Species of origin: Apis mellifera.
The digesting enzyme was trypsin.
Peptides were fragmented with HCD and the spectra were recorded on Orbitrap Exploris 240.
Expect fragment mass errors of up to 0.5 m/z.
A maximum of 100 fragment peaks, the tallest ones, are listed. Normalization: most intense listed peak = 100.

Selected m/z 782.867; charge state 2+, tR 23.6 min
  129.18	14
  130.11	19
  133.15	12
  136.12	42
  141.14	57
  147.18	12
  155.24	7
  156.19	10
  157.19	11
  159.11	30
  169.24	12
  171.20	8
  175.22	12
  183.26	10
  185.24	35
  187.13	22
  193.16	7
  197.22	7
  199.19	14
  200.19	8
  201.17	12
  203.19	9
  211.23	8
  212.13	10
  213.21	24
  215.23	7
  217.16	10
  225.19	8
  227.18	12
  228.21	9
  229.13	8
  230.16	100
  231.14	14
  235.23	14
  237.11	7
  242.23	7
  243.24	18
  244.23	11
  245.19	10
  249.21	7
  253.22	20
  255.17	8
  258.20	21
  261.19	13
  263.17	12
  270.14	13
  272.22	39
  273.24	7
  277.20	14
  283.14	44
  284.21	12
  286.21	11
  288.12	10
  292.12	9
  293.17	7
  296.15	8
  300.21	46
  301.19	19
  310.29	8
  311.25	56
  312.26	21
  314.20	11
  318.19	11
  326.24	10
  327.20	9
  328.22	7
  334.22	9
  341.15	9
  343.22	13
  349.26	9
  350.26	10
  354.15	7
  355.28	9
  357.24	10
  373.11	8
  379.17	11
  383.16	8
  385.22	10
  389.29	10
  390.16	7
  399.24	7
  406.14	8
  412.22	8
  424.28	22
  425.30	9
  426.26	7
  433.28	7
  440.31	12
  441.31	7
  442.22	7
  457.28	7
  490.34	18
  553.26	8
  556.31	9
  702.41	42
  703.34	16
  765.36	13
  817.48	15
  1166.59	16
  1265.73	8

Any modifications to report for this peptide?
The answer is no.

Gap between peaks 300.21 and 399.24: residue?
Observed 99.03, residue mass 99.07, matched to valine (V).

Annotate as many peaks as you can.
y1	147.18
y2	261.19
y3	318.19
y4	389.29
y5	490.34
y7	702.41
y8	817.48
y11	1166.59
y12	1265.73
b2	300.21
b3	399.24
y1-H2O	129.18
y1-NH3	130.11
y2-H2O	243.24
a2	272.22
Y immonium	136.12
W immonium	159.11
y7 iso1	703.34

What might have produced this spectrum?
IWVGYEDPDTAGNK [almost certain]

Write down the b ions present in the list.
b2 and b3.

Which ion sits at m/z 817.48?
For m/z 817.48, the assignment is y8: the last 8 residues (DPDTAGNK), charge 1+.

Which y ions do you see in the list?
y1, y2, y3, y4, y5, y7, y8, y11 and y12.

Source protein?
Chitinase-like protein EN03 isoform X1 (LOC413324, A0A7M7IRR6), residues 390 to 403.